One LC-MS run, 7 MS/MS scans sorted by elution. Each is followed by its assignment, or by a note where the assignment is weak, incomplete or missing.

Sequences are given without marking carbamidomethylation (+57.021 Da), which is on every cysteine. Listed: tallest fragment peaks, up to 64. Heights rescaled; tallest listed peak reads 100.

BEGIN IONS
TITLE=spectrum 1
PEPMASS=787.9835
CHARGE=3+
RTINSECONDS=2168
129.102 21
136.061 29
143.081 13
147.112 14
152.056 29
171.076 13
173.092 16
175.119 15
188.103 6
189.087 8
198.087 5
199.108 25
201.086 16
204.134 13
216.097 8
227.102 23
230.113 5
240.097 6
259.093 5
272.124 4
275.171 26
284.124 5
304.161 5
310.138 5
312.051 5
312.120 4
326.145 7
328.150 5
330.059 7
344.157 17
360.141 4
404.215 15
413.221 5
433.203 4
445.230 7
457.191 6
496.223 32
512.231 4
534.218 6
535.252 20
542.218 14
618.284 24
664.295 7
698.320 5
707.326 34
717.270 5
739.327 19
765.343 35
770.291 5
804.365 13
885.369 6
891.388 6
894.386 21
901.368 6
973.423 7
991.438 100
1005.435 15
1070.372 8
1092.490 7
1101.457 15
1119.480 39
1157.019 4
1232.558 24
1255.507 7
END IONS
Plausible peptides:
1. STS[Phospho]DNREEAEATPETEMEAGK, 70%
2. S[Phospho]TSDNREEAEATPETEMEAGK, 15%
3. ST[Phospho]SDNREEAEATPETEMEAGK, 10%
These differ only in where the modification sits.
Protein match: Rho GTPase-activating protein 30 (Arhgap30, Q640N3)
Residues: 669-689
Interpreted peaks for the leading candidate:
y1-H2O+ 129.102
y1+ 147.112
b2-H2O+ 171.076
b2+ 189.087
y2+ 204.134
AEA internal 272.124
y3+ 275.171
TPE-H2O internal 310.138
TPE internal 328.150
ETE internal 360.141
y4+ 404.215
PETE internal 457.191
y9++ 496.223
y5+ 535.252
y6+ 664.295
PETEME internal 717.270
y7+ 765.343
y8+ 894.386
b8-H3PO4+ 901.368
y9-H2O+ 973.423
y9+ 991.438
b9+ 1070.372
y10+ 1092.490

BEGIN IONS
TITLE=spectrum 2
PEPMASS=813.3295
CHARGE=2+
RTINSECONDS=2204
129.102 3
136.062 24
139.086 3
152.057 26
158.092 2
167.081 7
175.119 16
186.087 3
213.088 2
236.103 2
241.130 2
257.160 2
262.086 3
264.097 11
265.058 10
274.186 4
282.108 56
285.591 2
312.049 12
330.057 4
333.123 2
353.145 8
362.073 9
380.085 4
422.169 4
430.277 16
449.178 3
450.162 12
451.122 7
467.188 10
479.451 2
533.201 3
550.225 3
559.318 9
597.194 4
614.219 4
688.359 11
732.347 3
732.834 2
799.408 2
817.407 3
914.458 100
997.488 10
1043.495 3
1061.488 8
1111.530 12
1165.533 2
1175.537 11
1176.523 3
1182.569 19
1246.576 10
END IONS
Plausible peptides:
1. S[Phospho]PDANM[Oxidation]PEEEGVVR, 99%
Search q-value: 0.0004
Protein match: CapZ-interacting protein (Rcsd1, Q3UZA1)
Residues: 333-346
Interpreted peaks:
y1-NH3+ 158.092
b2-H3PO4+ 167.081
y1+ 175.119
AN internal 186.087
PD internal 213.088
y2-NH3+ 257.160
NM[Oxidation] internal 262.086
b2+ 265.058
y2+ 274.186
b3-H3PO4+ 282.108
ANM[Oxidation] internal 333.123
b4-H3PO4+ 353.145
b3-H2O+ 362.073
b3+ 380.085
y4+ 430.277
b4+ 451.122
b5-H3PO4+ 467.188
y5+ 559.318
b6-H3PO4+ 614.219
y6+ 688.359
y7+ 817.407
y8+ 914.458
y9-CH4SO+ 997.488
y9+ 1061.488
y10-CH4SO+ 1111.530
y10+ 1175.537
y11-CH4SO+ 1182.569
y11+ 1246.576

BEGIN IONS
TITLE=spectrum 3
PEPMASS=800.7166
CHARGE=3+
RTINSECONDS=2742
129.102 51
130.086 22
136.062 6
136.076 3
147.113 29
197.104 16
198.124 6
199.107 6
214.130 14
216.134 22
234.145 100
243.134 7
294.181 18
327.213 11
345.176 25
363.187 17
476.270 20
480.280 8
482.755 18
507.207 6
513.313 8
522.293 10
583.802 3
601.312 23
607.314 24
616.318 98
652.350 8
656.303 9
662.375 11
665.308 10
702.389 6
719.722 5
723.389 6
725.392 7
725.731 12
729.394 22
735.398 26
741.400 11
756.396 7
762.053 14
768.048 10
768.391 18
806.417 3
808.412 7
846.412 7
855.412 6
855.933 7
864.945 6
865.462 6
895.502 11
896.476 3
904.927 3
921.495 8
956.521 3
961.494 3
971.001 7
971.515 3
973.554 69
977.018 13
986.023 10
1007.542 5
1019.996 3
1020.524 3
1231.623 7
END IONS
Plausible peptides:
1. GRLPNNSS[Phospho]RPST[Phospho]PTISVLESK, 30%
2. GRLPNNS[Phospho]SRPST[Phospho]PTISVLESK, 25%
3. GRLPNNSS[Phospho]RPS[Phospho]TPTISVLESK, 20%
4. GRLPNNS[Phospho]SRPS[Phospho]TPTISVLESK, 15%
These differ only in where the modification sits.
Protein match: Histone-lysine N-methyltransferase EZH2 (Ezh2, Q61188)
Residues: 356-376
Interpreted peaks for the leading candidate:
y1-H2O+ 129.102
y1-NH3+ 130.086
y1+ 147.113
b2-NH3+ 197.104
PT internal 199.107
b2+ 214.130
y2-H2O+ 216.134
y2+ 234.145
LE internal 243.134
b3+ 327.213
y3-H2O+ 345.176
y3+ 363.187
y4+ 476.270
b9-H3PO4++ 482.755
b6+ 652.350
y6+ 662.375
b12-H3PO4++ 665.308
precursor-H3PO4+++ 768.048
b8-H3PO4+ 808.412
y9-NH3+ 956.521
y9+ 973.554

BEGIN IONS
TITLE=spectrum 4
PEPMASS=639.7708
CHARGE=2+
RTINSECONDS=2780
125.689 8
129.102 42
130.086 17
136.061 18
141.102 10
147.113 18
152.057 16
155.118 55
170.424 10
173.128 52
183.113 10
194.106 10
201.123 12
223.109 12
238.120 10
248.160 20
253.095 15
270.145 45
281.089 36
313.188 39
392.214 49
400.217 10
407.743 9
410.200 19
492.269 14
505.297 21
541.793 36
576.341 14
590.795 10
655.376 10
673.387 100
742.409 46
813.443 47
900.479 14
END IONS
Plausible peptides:
1. S[Phospho]LSAS[Phospho]PALGSTK, 98%
Protein match: NAD kinase (Nadk, P58058)
Residues: 46-57
Interpreted peaks:
y1-H2O+ 129.102
y1-NH3+ 130.086
y1+ 147.113
LS-CO internal 173.128
b2-H3PO4+ 183.113
LS internal 201.123
y2+ 248.160
a2+ 253.095
b3-H3PO4+ 270.145
b2+ 281.089
y4+ 392.214
y5+ 505.297
y7-H2O+ 655.376
y7+ 673.387
y8-H3PO4+ 742.409
y9-H3PO4+ 813.443
y10-H3PO4+ 900.479

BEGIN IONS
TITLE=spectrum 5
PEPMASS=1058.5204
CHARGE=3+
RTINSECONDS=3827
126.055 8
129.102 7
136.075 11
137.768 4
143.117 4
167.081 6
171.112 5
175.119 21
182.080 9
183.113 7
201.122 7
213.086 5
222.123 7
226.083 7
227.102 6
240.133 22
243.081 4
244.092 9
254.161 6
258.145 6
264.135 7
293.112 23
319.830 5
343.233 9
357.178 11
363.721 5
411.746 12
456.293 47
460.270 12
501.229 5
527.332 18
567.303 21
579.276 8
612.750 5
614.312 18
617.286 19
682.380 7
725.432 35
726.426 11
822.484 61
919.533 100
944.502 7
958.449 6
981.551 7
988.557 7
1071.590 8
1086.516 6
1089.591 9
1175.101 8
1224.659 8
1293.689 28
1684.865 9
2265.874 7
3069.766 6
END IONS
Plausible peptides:
1. LSGINEIPRPFS[Phospho]PPVTSNTS[Phospho]PPPTAPLAR, 80%
2. LSGINEIPRPFSPPVTS[Phospho]NTS[Phospho]PPPTAPLAR, 10%
These differ only in where the modification sits.
Protein match: F-BAR domain only protein 2 (Fcho2, Q3UQN2)
Residues: 476-504
Interpreted peaks for the leading candidate:
GI-CO internal 143.117
GI internal 171.112
y1+ 175.119
b2-H2O+ 183.113
b2+ 201.122
NE-H2O internal 226.083
b3-H2O+ 240.133
NE internal 244.092
PR internal 254.161
b3+ 258.145
INE internal 357.178
y8++ 411.746
y4+ 456.293
y9++ 460.270
y5+ 527.332
b6+ 614.312
y7+ 725.432
y8+ 822.484
y9+ 919.533
y10-H3PO4+ 988.557
y10+ 1086.516
y11-H3PO4+ 1089.591
y22-H3PO4++ 1175.101
b11+ 1224.659
b12-H3PO4+ 1293.689
b15+ 1684.865

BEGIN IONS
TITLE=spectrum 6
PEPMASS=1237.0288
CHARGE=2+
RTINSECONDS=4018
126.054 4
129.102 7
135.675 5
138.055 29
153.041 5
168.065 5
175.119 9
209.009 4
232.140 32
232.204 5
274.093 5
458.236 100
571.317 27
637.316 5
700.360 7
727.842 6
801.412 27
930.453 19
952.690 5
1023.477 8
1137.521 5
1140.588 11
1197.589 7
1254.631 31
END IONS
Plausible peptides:
1. LGADGAGS[Phospho]TES[Phospho]LGGPLETELPEGR, 50%
2. LGADGAGST[Phospho]ES[Phospho]LGGPLETELPEGR, 20%
3. LGADGAGS[Phospho]T[Phospho]ESLGGPLETELPEGR, 20%
These differ only in where the modification sits.
Protein match: Coiled-coil domain-containing protein 88B (Ccdc88b, Q4QRL3)
Residues: 1343-1366
Interpreted peaks for the leading candidate:
y1+ 175.119
y2+ 232.140
y4+ 458.236
y5+ 571.317
y6+ 700.360
y7+ 801.412
y8+ 930.453
y10+ 1140.588
y12+ 1254.631

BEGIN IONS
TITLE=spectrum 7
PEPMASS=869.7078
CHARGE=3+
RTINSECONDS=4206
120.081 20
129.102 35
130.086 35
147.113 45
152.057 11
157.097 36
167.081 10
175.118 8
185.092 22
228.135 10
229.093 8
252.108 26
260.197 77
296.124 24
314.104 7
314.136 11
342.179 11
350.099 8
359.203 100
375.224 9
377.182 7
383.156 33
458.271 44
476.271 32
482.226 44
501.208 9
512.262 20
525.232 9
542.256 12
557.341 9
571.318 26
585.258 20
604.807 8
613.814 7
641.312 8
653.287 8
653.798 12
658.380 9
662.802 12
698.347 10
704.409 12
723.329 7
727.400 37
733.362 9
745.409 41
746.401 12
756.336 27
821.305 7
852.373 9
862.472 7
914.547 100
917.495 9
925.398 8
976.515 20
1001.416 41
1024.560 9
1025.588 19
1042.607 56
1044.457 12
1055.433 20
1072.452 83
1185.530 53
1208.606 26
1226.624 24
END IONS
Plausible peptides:
1. HNLFEDNMALPSES[Phospho]VSS[Phospho]LTDLK, 45%
2. HNLFEDNMALPS[Phospho]ESVSS[Phospho]LTDLK, 35%
3. HNLFEDNMALPS[Phospho]ESVS[Phospho]SLTDLK, 10%
4. HNLFEDNMALPSES[Phospho]VS[Phospho]SLTDLK, 10%
These differ only in where the modification sits.
Protein match: Protein Niban 1 (Niban1, Q3UW53)
Residues: 565-586
Interpreted peaks for the leading candidate:
imm F 120.081
y1-H2O+ 129.102
y1-NH3+ 130.086
y1+ 147.113
b2+ 252.108
y2+ 260.197
PSE-H2O internal 296.124
PSE internal 314.136
y3+ 375.224
y4+ 476.271
b8++ 501.208
b4+ 512.262
b5+ 641.312
y6-H3PO4+ 658.380
y12-H3PO4++ 662.802
y7-H3PO4+ 745.409
b6+ 756.336
b7-H2O+ 852.373
b8+ 1001.416
a9+ 1044.457
b9-NH3+ 1055.433
b9+ 1072.452
b10+ 1185.530

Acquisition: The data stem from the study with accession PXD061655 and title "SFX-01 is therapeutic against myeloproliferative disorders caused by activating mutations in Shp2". The sample material stems from Mus musculus. Experimental condition: material: CD11b+ myeloid bone marrow cells; genotype: Ptpn11 D61G heterozygous; time: 2 h; medium: serum-free medium; extract: TiO2-enriched phosphopeptides. The digesting enzyme was trypsin. These spectra were measured on Q Exactive.